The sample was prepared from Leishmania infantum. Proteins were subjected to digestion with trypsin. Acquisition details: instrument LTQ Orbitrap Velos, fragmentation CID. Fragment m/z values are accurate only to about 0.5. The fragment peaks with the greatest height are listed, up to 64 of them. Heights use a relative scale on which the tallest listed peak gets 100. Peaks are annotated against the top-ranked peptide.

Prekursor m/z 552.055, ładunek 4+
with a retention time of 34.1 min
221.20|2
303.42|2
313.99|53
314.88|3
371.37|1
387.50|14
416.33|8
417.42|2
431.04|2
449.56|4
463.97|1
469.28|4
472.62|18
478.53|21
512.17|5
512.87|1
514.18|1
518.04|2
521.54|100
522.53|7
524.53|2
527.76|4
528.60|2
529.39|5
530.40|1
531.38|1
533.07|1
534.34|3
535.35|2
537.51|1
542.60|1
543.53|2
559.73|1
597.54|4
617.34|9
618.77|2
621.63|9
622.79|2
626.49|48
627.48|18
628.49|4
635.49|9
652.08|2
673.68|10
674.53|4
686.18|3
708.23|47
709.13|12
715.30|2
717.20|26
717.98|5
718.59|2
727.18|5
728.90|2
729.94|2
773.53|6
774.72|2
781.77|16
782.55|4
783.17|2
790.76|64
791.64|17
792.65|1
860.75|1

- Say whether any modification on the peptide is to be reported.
  No modification to report.

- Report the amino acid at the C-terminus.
  The residue is arginine (R).

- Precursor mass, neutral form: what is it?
  The calculation (m/z − 1.00728) × 4 returns 2204.191 Da.

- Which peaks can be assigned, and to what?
  416.33 (y3 +LQR), 529.39 (y4 +L), 626.49 (y5 +P), 313.99 (y5++), 773.53 (y6 +F), 387.50 (y6++), 673.68 (b12++), 717.20 (b13++ +S), 790.76 (b14++ +F), 478.53 (b13+++ or y8-H2O++), 781.77 (b14-H2O++ or b14-NH3++), 417.42 (y3 isotope), 530.40 (y4 isotope), 627.48 (y5 isotope), 774.72 (y6 isotope)

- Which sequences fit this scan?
  1) HLSIAQYHAPNLSFPLLQR | 0.99

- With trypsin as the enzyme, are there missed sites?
  No missed cleavages.

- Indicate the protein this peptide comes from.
  60S ribosomal protein L18a (LINF_320014400, A0A6L0XMX3), residues 138 to 156.

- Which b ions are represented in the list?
  b12, b13 and b14.